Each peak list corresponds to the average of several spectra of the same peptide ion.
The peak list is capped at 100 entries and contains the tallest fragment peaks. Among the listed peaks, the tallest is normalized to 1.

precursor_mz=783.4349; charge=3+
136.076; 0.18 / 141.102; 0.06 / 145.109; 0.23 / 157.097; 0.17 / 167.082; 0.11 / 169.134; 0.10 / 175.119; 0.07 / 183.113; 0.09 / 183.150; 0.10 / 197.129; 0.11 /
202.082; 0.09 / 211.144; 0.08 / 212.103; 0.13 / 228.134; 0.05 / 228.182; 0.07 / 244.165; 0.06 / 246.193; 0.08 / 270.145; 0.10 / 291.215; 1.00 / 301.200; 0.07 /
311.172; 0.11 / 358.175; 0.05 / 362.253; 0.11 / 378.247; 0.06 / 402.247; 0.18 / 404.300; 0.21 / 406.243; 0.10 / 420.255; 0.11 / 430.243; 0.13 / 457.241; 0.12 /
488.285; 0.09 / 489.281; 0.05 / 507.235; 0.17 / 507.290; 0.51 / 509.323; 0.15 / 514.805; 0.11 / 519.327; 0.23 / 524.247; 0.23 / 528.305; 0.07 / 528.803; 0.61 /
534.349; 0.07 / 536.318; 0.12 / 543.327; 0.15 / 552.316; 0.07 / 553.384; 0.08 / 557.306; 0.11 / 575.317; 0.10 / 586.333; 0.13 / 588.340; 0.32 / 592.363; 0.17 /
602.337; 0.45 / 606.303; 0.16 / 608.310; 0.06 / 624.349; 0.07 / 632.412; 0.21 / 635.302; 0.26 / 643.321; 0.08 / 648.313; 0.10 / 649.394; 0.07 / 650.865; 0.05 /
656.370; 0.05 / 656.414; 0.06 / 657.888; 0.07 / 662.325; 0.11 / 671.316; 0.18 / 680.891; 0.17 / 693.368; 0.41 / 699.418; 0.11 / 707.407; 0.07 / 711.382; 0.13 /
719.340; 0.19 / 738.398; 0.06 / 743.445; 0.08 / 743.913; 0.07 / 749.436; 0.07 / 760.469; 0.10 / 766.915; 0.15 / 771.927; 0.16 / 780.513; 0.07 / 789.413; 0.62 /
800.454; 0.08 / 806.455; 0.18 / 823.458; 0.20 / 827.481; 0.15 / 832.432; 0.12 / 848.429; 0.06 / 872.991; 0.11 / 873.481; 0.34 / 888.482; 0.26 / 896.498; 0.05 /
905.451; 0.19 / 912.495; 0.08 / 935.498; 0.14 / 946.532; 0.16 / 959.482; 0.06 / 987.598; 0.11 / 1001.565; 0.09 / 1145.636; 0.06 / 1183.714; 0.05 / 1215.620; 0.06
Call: [iTRAQ4plex]-YSEFIK[iTRAQ4plex]FPIEIWSEK[iTRAQ4plex]
Conf.: 0.99
Formula: C106[13C]9H170N21[15N]3O28; Calculated monoisotopic mass: 2347.2829 Da; Matched intensity: 34%
Annotated peaks: {"136.076": "immonium Y", "145.109": "tag ion", "291.215": "y1", "402.247": "y2-H2O", "420.255": "y2", "489.281": "y3-H2O", "507.290": "y3", "524.247": "b3", "528.803": "b6^2+", "602.337": "b7^2+", "643.321": "a4", "650.865": "b8^2+", "671.316": "b4", "693.368": "y4", "707.407": "b9^2+", "771.927": "b10^2+", "806.455": "y5", "912.495": "b12-H2O^2+", "935.498": "y6", "1145.636": "y8"}

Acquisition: The sample was sourced from Plasmodium falciparum. Ions fragmented via HCD.